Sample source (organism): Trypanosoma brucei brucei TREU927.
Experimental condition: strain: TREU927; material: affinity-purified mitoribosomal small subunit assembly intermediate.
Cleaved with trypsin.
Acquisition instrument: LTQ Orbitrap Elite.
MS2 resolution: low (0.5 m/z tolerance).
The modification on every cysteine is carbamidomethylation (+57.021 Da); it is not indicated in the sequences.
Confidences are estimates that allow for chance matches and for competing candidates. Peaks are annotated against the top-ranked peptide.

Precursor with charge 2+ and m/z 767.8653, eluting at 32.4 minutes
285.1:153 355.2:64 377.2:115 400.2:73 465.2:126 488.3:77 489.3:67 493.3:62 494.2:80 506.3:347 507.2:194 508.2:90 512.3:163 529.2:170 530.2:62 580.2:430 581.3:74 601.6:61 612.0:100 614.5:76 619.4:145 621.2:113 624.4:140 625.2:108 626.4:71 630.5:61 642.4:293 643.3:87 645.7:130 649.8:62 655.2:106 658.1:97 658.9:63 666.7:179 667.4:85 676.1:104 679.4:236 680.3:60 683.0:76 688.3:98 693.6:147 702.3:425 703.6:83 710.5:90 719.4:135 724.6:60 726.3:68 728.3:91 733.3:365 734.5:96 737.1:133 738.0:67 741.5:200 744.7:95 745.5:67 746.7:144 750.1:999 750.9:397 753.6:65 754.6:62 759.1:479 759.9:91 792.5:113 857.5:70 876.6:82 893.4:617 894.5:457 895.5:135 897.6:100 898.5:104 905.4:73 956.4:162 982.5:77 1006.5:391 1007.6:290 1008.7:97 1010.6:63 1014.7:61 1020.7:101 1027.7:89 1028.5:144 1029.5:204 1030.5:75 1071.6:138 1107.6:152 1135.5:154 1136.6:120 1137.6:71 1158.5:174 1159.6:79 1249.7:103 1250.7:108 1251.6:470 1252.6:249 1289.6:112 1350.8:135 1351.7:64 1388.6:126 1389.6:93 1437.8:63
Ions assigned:
- 377.2: y3
- 400.2: b4
- 488.3: y4-H2O
- 506.3: y4
- 512.3: b5-NH3
- 529.2: b5
- 530.2: b5 13C
- 619.4: y5
- 624.4: b6-H2O
- 642.4: b6
- 643.3: b6 13C
- 676.1: y11++
- 719.4: y12++
- 733.3: y6
- 759.1: parent-H2O++
- 893.4: y7
- 1006.5: y8
- 1007.6: y8 13C
- 1029.5: b9
- 1030.5: b9 13C
- 1135.5: y9
- 1136.6: y9 13C
- 1158.5: b10
- 1159.6: b10 13C
- 1249.7: y10
- 1289.6: b11
- 1350.8: y11
- 1351.7: y11 13C
- 1388.6: b12
- 1389.6: b12 13C
- 1437.8: y12
Peptide candidates:
- PSTNEICNIEMVK: 0.99
Mods: only the fixed ones | Formula: C63H107N17O23S2 | Matched intensity: 37% | Bond coverage: 12 of 12 | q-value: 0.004 | Organism: Trypanosoma brucei | Measured neutral mass: 1533.716 Da | Order not shown by the fragments: none